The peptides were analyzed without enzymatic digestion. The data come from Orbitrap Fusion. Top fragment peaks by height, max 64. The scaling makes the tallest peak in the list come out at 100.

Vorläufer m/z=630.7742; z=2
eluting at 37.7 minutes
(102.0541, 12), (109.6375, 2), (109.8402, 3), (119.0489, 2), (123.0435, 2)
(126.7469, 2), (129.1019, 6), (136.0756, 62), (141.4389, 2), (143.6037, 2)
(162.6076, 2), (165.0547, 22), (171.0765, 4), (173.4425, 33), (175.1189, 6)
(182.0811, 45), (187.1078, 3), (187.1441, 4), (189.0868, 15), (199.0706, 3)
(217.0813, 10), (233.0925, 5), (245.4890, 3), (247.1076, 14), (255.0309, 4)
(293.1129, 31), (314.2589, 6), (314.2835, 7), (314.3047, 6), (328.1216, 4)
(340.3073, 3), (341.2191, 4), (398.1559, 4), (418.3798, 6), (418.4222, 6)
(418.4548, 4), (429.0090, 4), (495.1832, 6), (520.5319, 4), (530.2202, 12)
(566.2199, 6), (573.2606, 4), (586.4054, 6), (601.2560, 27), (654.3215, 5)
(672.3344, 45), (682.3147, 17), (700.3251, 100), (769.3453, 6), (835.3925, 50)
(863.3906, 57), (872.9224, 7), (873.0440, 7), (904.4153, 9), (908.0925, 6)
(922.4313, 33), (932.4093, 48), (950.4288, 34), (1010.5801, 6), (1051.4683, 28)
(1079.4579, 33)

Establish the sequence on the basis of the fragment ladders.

Since the precursor at m/z 630.7742 has charge 2+, its neutral mass is 1259.534 Da.

The b series goes from the N-terminus, and its starting value is a proton (1.007):
b? 530.2202: +529.2129 = a stretch of undetermined residues
b? 601.2560: +71.0358 = A
b? 700.3251: +99.0691 = V
b? 863.3906: +163.0655 = Y
b? 950.4288: +87.0382 = S
b? 1079.4579: +129.0291 = E
From the end of the b ladder to the whole peptide (MH+, less water): 163.07 = Y

Together the steps give [529.2129]AVYSEY, with each open stretch written as its mass.

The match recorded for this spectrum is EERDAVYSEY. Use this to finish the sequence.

529.2129 = EERD (calculated 529.213)
Its calculated mass is 1259.531 Da, and the precursor gives 1259.534.

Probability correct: 0.99
Assignments: 102.0541 a1, 136.0756 Imm-Y, 182.0811 y1, 189.0868 int(SE-CO), 199.0706 int(SE-H2O), 217.0813 int(SE), 293.1129 y2-H2O, 398.1559 y3, 530.2202 b4, 573.2606 a5, 601.2560 b5, 672.3344 a6, 682.3147 b6-H2O, 700.3251 b6, 835.3925 a7, 863.3906 b7, 922.4313 a8, 932.4093 b8-H2O, 950.4288 b8, 1051.4683 a9, 1079.4579 b9